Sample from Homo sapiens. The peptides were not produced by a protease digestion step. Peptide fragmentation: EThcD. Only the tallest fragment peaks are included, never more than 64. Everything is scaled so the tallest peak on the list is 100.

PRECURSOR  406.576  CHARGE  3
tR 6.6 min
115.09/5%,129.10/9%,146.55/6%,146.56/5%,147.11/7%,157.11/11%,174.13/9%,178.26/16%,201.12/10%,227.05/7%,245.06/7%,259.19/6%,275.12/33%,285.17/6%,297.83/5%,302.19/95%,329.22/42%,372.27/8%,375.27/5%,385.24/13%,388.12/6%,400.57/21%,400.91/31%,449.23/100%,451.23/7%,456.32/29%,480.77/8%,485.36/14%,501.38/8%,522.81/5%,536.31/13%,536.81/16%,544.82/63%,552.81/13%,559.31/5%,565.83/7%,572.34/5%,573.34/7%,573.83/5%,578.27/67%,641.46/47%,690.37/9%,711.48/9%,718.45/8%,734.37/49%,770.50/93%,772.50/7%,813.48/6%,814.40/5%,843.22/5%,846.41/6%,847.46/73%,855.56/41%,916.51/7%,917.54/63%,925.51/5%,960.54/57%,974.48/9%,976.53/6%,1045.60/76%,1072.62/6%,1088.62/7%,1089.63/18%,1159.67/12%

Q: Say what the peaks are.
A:
147.11	y(1)
501.38	y(4)
259.19	z(2)
372.27	z(3)
485.36	z(4)
641.46	z(5)
770.50	z(6)
917.54	z(7)
1045.60	z(8)
285.17	b(2)
536.31	b(8)^2
174.13	c(1)
302.19	c(2)
449.23	c(3)
578.27	c(4)
734.37	c(5)
847.46	c(6)
960.54	c(7)
480.77	c(7)^2
544.82	c(8)^2
129.10	y(1)-H2O
925.51	b(7)-H2O
385.24	p-CH4SO^3
400.57	p-H2O^3
400.91	p-NH3^3
536.81	b(8)^2 M+1

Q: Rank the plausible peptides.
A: RQM(ox)ERILKK, high

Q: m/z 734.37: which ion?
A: m/z 734.37: c(5), the first 5 residues (RQMER), charge 1+.